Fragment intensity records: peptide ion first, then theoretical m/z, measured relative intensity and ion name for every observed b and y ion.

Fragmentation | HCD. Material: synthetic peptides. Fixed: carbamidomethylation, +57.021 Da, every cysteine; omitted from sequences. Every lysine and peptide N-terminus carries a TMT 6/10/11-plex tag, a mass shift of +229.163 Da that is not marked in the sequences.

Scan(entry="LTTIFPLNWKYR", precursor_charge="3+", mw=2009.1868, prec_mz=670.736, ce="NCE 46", msms=[(175.119, 280, "y1"), (338.182, 100, "y2"), (343.254, 390, "b1"), (348.224, 10, "y3 2+"), (441.263, 30, "y4 2+"), (444.302, 390, "b2"), (498.285, 20, "y5 2+"), (545.350, 1000, "b3"), (554.827, 10, "y6 2+"), (603.353, 130, "y7 2+"), (658.434, 620, "b4"), (676.887, 50, "y8 2+"), (695.440, 50, "y3"), (805.502, 310, "b5"), (834.477, 20, "y11 2+"), (881.519, 70, "y4"), (995.562, 100, "y5"), (1108.646, 70, "y6"), (1129.682, 20, "b8"), (1205.699, 360, "y7"), (1352.768, 130, "y8"), (1465.852, 30, "y9"), (1566.899, 20, "y10")])

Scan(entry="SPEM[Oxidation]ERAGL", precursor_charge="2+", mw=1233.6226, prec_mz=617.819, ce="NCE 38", msms=[(132.102, 62, "y1"), (189.123, 125, "y2"), (317.202, 750, "b1"), (416.262, 188, "y4"), (488.242, 125, "b6 2+"), (543.298, 1000, "b3"), (545.304, 125, "y5"), (690.333, 62, "b4"), (918.435, 125, "y8")])

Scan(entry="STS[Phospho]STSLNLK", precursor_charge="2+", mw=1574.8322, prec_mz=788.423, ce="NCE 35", msms=[(317.202, 420, "b1"), (376.276, 1000, "y1"), (418.250, 220, "b2"), (489.360, 430, "y2"), (603.403, 430, "y3"), (716.487, 200, "y4"), (803.519, 210, "y5"), (904.567, 130, "y6"), (991.599, 240, "y7"), (1087.487, 40, "b8")])

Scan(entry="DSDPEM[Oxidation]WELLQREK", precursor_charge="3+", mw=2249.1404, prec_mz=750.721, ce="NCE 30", msms=[(345.197, 167, "b1"), (376.276, 222, "y1"), (505.318, 111, "y2"), (508.327, 222, "y6 2+"), (547.256, 1000, "b3"), (773.352, 111, "b5"), (852.453, 222, "y11 2+")])

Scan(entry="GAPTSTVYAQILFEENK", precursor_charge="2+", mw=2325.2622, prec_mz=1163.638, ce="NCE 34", msms=[(287.192, 210, "b1"), (358.229, 1000, "b2"), (376.276, 510, "y1"), (490.319, 730, "y2"), (556.329, 260, "b4"), (619.361, 480, "y3"), (744.409, 400, "b6"), (748.404, 380, "y4"), (843.477, 810, "b7"), (895.472, 710, "y5"), (1006.541, 350, "b8"), (1008.556, 570, "y6"), (1077.578, 330, "b9"), (1121.640, 340, "y7"), (1205.636, 390, "b10"), (1249.699, 370, "y8"), (1320.736, 330, "y9"), (1431.804, 240, "b12"), (1483.799, 400, "y10")])

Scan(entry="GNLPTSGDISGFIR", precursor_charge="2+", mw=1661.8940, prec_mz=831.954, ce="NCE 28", msms=[(175.119, 270, "y1"), (287.192, 110, "b1"), (288.203, 30, "y2"), (401.235, 300, "b2"), (492.293, 50, "y4"), (514.319, 860, "b3"), (579.325, 60, "y5"), (611.371, 30, "b4"), (692.409, 1000, "y6"), (712.419, 60, "b5"), (799.451, 70, "b6"), (856.473, 40, "b7"), (864.457, 50, "y8"), (951.489, 40, "y9"), (971.500, 770, "b8"), (1052.537, 50, "y10"), (1084.584, 80, "b9"), (1149.590, 740, "y11"), (1171.616, 60, "b10"), (1228.637, 80, "b11"), (1262.674, 90, "y12"), (1375.706, 80, "b12"), (1376.717, 90, "y13"), (1488.790, 100, "b13")])

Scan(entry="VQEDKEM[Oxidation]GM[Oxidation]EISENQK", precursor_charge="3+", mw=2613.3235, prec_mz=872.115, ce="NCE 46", msms=[(329.239, 760, "b1"), (376.276, 760, "y1"), (457.297, 450, "b2"), (504.334, 320, "y2"), (529.816, 190, "b5 2+"), (586.340, 310, "b3"), (594.337, 180, "b6 2+"), (618.377, 340, "y3"), (701.367, 1000, "b4"), (747.420, 230, "y4"), (834.452, 360, "y5"), (947.536, 130, "y6"), (1076.578, 100, "y7"), (1187.667, 70, "b6")])

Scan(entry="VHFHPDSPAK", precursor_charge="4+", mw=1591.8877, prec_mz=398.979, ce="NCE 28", msms=[(233.652, 10, "b2 2+"), (272.686, 170, "y3 2+"), (321.506, 130, "b6 3+"), (329.239, 30, "b1"), (350.517, 100, "b7 3+"), (375.716, 270, "b4 2+"), (376.276, 1000, "y1"), (382.868, 20, "b8 3+"), (424.242, 10, "b5 2+"), (447.313, 650, "y2"), (466.298, 80, "b2"), (481.756, 270, "b6 2+"), (525.272, 800, "b7 2+"), (544.366, 80, "y3"), (613.366, 140, "b3"), (631.398, 10, "y4"), (750.425, 190, "b4")])

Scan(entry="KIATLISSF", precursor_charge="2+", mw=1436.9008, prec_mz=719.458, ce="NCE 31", msms=[(166.086, 60, "y1"), (253.118, 90, "y2"), (340.150, 40, "y3"), (436.802, 250, "b4 2+"), (453.234, 10, "y4"), (493.344, 900, "b5 2+"), (549.886, 1000, "b6 2+"), (587.428, 50, "b1"), (593.402, 710, "b7 2+"), (636.918, 240, "b8 2+"), (700.512, 30, "b2"), (771.549, 50, "b3"), (872.597, 90, "b4"), (985.681, 170, "b5"), (1098.765, 140, "b6"), (1185.797, 60, "b7")])